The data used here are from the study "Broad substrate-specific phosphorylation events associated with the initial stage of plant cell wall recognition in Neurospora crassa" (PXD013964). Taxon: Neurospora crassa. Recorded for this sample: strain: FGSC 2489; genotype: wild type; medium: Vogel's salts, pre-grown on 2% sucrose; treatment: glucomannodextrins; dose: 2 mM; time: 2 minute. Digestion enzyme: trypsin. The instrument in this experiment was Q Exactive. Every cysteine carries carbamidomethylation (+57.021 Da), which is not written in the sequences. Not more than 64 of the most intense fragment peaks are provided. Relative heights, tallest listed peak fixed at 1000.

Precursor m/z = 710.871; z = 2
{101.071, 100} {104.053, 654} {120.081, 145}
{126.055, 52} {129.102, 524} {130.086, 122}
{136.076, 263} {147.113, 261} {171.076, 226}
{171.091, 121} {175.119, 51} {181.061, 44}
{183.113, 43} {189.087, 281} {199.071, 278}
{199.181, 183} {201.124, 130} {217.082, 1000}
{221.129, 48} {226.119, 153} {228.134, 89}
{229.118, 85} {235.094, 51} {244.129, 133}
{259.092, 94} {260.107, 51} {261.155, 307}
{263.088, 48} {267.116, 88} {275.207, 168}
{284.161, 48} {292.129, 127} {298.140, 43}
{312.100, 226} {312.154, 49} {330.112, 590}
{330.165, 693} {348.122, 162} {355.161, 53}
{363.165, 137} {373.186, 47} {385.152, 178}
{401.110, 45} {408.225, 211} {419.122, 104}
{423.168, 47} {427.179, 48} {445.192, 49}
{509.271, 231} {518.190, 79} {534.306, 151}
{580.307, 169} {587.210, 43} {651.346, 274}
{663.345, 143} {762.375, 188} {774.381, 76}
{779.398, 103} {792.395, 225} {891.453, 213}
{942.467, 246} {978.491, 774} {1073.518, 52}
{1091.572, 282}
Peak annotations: y1-H2O at 129.10 | y1-NH3 at 130.09 | y1 at 147.11 | int(LS-H2O) at 183.11 | a2 at 189.09 | b2-H2O at 199.07 | int(LS) at 201.12 | b2 at 217.08 | int(DL) at 229.12 | int(EE) at 259.09 | int(CV) at 260.11 | y2 at 275.21 | b3-H2O at 312.15 | b3 at 330.17 | int(EEC-H2O) at 401.11 | int(EEC) at 419.12 | int(SVEE) at 445.19 | int(VEEC) at 518.19 | y4 at 534.31 | y11-H2O²⁺ at 651.35 | y5 at 663.35 | y6-H2O at 774.38 | y6 at 792.40 | y7 at 891.45 | y8 at 978.49 | y9 at 1091.57
Putative peptide: TDLLSVEECVKK
Assignment confidence: 0.99
Modifications: only the fixed ones | Molecular formula: C60H105N15O22S | Calculated monoisotopic mass: 1419.7279 Da | Explained intensity: 52% | Bond coverage: 9 of 11 | Protein: Adenylyl-sulfate kinase (NCU09896, Q7S203) | Location: 182-193 | Species: Neurospora crassa